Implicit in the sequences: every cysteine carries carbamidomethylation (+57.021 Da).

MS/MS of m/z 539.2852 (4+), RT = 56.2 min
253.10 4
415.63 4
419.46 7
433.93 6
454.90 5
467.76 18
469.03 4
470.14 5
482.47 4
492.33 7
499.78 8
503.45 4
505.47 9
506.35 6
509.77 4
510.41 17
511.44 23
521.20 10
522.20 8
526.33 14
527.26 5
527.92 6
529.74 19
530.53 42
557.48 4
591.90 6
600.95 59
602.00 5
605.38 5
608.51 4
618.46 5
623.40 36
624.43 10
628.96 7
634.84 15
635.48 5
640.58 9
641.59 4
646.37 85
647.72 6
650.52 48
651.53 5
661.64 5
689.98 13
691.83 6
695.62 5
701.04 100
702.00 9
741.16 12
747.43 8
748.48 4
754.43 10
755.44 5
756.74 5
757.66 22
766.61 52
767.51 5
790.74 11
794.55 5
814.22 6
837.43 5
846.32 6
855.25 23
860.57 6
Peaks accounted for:
| m/z | ion |
|---|---|
| 482.47 | y4 |
| 747.43 | y6 |
| 499.78 | y8++ |
| 557.48 | y9++ |
| 600.95 | y10++ |
| 650.52 | y11++ |
| 701.04 | y12++ |
| 467.76 | y12+++ |
| 766.61 | y13++ |
| 511.44 | y13+++ |
| 253.10 | b2 |
| 510.41 | b5 |
| 623.40 | b6 |
| 754.43 | b7 |
| 521.20 | b10++ |
| 757.66 | y13-H2O++ |
| 605.38 | b6-H2O |
| 624.43 | b6 iso1 |
| 748.48 | y6 iso1 |
| 755.44 | b7 iso1 |
Putative IDs:
1. DHGTVLMTVSDK[+8.0142]DK[+8.0142]EEVVK[+8.0142], 99%
Modifications: a heavy SILAC label on K12, a heavy SILAC label on K14 and a heavy SILAC label on K19; Elemental formula: C72[13C]18H152N18[15N]6O33S; Monoisotopic mass: 2153.1100 Da; Mass error: +0.8 ppm; Share of listed intensity explained: 51%; Protein: Carbamoyl phosphate synthase large chain (carB, A6QGA4); Position in protein: 934-952; Measured neutral mass: 2153.112 Da; Stretches of unproven order: D1-H2, G3-V5, K12-D13, K14-E15, E16-K19

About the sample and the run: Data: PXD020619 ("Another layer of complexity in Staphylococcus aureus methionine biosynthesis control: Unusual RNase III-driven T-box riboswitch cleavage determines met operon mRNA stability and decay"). Sampled organism(s): Staphylococcus aureus subsp. aureus str. Newman. Proteolysis was carried out with trypsin. Spectra were acquired by CID fragmentation. Fragments were measured at unit resolution, so match them within 0.5 m/z.